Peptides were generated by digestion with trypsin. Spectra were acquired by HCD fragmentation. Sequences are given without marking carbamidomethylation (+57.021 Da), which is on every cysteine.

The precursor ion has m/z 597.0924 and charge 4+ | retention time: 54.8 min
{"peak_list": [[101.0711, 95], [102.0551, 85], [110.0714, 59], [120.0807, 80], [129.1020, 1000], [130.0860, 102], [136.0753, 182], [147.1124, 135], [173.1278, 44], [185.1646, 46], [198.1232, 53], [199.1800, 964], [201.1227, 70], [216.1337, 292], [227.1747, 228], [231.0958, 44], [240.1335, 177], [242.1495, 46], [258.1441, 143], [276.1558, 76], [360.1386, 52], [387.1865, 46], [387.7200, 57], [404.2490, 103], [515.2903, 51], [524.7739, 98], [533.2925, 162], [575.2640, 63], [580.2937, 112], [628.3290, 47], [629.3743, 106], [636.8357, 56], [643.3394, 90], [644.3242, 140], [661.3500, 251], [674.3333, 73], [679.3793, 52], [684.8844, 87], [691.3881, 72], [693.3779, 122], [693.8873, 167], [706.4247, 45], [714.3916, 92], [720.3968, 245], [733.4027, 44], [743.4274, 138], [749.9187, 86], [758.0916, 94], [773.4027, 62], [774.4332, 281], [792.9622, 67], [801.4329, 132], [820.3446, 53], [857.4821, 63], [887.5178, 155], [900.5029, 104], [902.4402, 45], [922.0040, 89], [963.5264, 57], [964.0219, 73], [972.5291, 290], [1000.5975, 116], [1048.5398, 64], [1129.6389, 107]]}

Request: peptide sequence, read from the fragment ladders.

Taking the precursor at m/z 597.0924 with its charge of 4+, we get a neutral mass of 2384.340 Da.

Start at 19.018 (water plus a proton) and follow the y series from the C-terminus:
y1 147.1124: +128.0946 = K
y2 276.1558: +129.0434 = E
y3 404.2490: +128.0932 = K
y4 533.2925: +129.0435 = E
y5 661.3500: +128.0575 = Q
y6 774.4332: +113.0832 = L/I
y7 887.5178: +113.0846 = L/I
y8 1000.5975: +113.0797 = L/I
y9 1129.6389: +129.0414 = E
Step from the last y ion to MH+: 1255.71 = a stretch of undetermined residues

b ladder as read from the N-terminus, with a proton (1.007) as the base:
b2 227.1747: +226.1674 = perhaps L/I + L/I
b? 801.4329: +574.2582 = a stretch of undetermined residues
b? 900.5029: +99.0700 = V

Across the two ladders, b 900.5029 to the complement of y 1129.6389: 356.21 = a stretch of undetermined residues

Together the steps give (226.1674 Da)(574.2582 Da)V(356.21 Da)ELLLQEKEK, with each open stretch written as its mass. Mass does not tell L from I, so L stands for either.

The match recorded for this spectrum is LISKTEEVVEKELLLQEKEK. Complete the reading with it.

226.1674 = LI (calculated 226.168)
574.2582 = SKTEE (calculated 574.260)
356.21 = VEK (calculated 356.206)
Calculated mass 2384.341 Da; observed 2384.340 Da.

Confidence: confident, 99%
Ions assigned:
101.0711	imm(Q)
102.0551	imm(E)
129.1020	y1-H2O
130.0860	y1-NH3
147.1124	y1
173.1278	int(IS-CO)
198.1232	int(SK-H2O)
199.1800	a2
201.1227	int(IS)
216.1337	int(SK)
227.1747	b2
231.0958	int(TE)
242.1495	int(LQ)
258.1441	y2-H2O
276.1558	y2
360.1386	int(TEE)
387.1865	int(EKE)
387.7200	y6++
404.2490	y3
533.2925	y4
629.3743	y10++
643.3394	y5-H2O
644.3242	y5-NH3
661.3500	y5
684.8844	y11-H2O++
691.3881	y17+++
693.3779	b12++
693.8873	y11++
720.3968	y18+++
743.4274	y12++
749.9187	b13++
758.0916	y19+++
774.4332	y6
792.9622	y13++
801.4329	b7
857.4821	y14++
887.5178	y7
900.5029	b8
922.0040	y15++
963.5264	y16-H2O++
964.0219	y16-NH3++
972.5291	y16++
1000.5975	y8
1129.6389	y9